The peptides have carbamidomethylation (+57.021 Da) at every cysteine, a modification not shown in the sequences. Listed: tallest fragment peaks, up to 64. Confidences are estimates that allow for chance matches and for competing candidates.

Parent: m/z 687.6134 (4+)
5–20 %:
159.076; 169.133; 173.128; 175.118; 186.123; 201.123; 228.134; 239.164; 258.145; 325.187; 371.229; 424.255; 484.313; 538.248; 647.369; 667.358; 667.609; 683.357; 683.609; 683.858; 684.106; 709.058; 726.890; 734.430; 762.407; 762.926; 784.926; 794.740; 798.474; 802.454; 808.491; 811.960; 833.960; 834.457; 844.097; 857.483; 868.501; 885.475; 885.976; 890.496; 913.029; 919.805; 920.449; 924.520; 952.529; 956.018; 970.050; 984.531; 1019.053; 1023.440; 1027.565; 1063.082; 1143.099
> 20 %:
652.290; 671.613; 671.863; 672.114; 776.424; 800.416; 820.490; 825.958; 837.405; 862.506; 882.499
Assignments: 175.12 (y1), 538.25 (y4), 652.29 (y5), 837.41 (y7), 683.86 (y12^2), 726.89 (b13^2), 776.42 (b14^2), 825.96 (b15^2), 882.50 (b16^2), 956.02 (b17^2), 984.53 (b18^2), 920.45 (y8-64), 671.61 (precursor-64^4), 683.36 (precursor-17^4), 671.86 (precursor-64^4 isotope), 672.11 (precursor-64^4 2nd isotope), 683.61 (precursor-17^4 isotope)
Top hit: (pyro)-QMQNIRTSLRGLAVVLM(ox)GKNTMMR
P(correct): 0.90
Could also be: none
Formula: C114H203N37O33S4 | Calculated mass: 2746.4227 Da | Precursor error: +0.7 ppm | Bonds covered: 10 of 23 | Protein match: Large ribosomal subunit protein uL10 (RpLP0, P19889) | Location: 39-62 | Observed mass: 2746.424 Da

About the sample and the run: The specimen is from Drosophila melanogaster. Recorded for this sample: material: ovary; genotype: transgenic Zucchini-TurboID; treatment: bait: Zucchini-TurboID; extract: streptavidin-enriched biotinylated peptides. Proteins were digested with trypsin. Fragmentation: HCD; instrument: Orbitrap Eclipse.